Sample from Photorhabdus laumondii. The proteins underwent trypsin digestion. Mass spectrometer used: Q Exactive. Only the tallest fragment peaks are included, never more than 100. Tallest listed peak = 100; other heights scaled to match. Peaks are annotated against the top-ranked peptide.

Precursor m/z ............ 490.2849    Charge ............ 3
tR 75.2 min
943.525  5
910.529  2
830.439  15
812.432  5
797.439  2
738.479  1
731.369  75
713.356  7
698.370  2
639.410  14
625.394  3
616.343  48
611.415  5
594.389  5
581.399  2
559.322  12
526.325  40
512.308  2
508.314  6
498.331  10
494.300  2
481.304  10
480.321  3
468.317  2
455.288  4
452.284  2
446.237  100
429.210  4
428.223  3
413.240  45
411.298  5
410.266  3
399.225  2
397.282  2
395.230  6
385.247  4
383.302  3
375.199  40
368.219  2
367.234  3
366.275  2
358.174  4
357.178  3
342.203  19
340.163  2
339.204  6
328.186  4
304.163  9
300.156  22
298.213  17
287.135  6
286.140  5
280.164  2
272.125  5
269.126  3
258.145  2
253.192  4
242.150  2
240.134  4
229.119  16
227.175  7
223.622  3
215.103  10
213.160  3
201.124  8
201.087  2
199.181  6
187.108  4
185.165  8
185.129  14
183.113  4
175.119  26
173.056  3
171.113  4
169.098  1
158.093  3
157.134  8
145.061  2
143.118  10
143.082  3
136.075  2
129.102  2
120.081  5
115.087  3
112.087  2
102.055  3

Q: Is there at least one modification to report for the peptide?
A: No reportable modification.

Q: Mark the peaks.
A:
- 102.055: imm E
- 112.087: imm R-NH3
- 115.087: int AA-CO
- 143.082: int AA
- 143.118: int GL-CO
- 145.061: int DG-CO
- 157.134: int LA-CO
- 158.093: y1-NH3
- 171.113: int GL
- 173.056: int DG
- 175.119: y1
- 185.129: int LA
- 185.165: int LV-CO
- 187.108: int VD-CO
- 199.181: int LL-CO
- 201.087: int AE
- 201.124: a2
- 213.160: int LV
- 215.103: int VD
- 223.622: y4 2+
- 227.175: int LL
- 229.119: b2
- 242.150: int GLA
- 272.125: int VDG
- 280.164: y5 2+
- 286.140: int DGL
- 287.135: y2-NH3
- 298.213: int LAL
- 300.156: int DLA
- 304.163: y2
- 328.186: int LVD
- 342.203: b3
- 357.178: int DGLA
- 358.174: y3-NH3
- 375.199: y3
- 385.247: a4
- 395.230: b4-H2O
- 397.282: int ALLV
- 411.298: int LALL
- 413.240: b4
- 428.223: y4-H2O
- 429.210: y4-NH3
- 446.237: y4
- 498.331: a5
- 508.314: b5-H2O
- 526.325: b5
- 559.322: y5
- 611.415: a6
- 616.343: y6
- 639.410: b6
- 713.356: y7-H2O
- 731.369: y7
- 738.479: b7
- 812.432: y8-H2O
- 830.439: y8
- 910.529: b9
- 943.525: y9

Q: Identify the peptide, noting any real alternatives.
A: LDLALLVDGLAAER 0.99

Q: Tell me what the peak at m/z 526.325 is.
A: m/z 526.325 is due to b5, that is, the first 5 residues (LDLAL), charge 1+.

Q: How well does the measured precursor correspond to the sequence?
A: Expected m/z 490.2838; deviation +2.2 ppm.

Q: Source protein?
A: Sulfate adenylyltransferase subunit 1 (cysN, Q7N8L0), residues 81 to 94.

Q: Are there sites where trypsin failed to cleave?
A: Zero.